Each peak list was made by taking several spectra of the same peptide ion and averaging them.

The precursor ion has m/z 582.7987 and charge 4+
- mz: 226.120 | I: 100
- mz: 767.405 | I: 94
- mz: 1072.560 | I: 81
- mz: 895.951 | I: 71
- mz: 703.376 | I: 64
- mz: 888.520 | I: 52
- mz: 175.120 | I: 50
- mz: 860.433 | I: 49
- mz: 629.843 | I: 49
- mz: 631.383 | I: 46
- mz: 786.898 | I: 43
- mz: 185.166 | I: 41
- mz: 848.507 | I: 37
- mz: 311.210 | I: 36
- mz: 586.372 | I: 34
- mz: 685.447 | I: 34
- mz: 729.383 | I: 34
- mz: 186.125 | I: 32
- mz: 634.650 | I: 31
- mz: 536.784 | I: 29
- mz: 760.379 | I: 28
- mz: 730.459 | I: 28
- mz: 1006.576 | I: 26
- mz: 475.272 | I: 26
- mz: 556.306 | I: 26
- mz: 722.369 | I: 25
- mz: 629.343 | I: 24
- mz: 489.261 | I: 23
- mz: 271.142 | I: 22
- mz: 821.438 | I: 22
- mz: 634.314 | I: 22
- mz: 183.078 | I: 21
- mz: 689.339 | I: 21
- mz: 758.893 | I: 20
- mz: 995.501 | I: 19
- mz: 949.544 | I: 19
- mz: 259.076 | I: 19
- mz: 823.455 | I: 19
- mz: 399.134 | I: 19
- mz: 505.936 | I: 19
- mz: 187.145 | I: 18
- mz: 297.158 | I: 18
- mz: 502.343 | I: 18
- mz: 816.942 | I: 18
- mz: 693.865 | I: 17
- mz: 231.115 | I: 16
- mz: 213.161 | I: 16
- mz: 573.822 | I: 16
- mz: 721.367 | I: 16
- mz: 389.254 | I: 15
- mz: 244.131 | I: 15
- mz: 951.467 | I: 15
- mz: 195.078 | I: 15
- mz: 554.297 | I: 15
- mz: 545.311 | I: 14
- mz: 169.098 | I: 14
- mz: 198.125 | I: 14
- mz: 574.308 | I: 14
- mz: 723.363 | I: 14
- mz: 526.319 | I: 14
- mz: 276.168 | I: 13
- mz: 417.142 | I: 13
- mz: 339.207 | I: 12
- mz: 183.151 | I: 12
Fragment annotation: 175.120 (y(1)), 198.125 (a(3)), 226.120 (b(3)), 271.142 (internal AQA), 311.210 (a(4)), 339.207 (b(4)), 489.261 (y(4)), 536.784 (y(10)++), 629.343 (y(12)++), 689.339 (y(6)), 693.865 (y(13)++), 729.383 (y(14)++), 760.379 (y(7)), 786.898 (y(15)++), 860.433 (y(16)++), 895.951 (y(17)++), 951.467 (y(18)-NH3++), 995.501 (y(19)++), 1072.560 (y(10))
Assignment: GPAIAQAFDAEGKPSKAAEGWAR
Confidence: very high, 99%
Also possible: -
PTMs: none; Molecular formula: C103H158N30O32; Organism: Escherichia coli

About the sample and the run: Sample source (organism): Escherichia coli. Peptide fragmentation: HCD.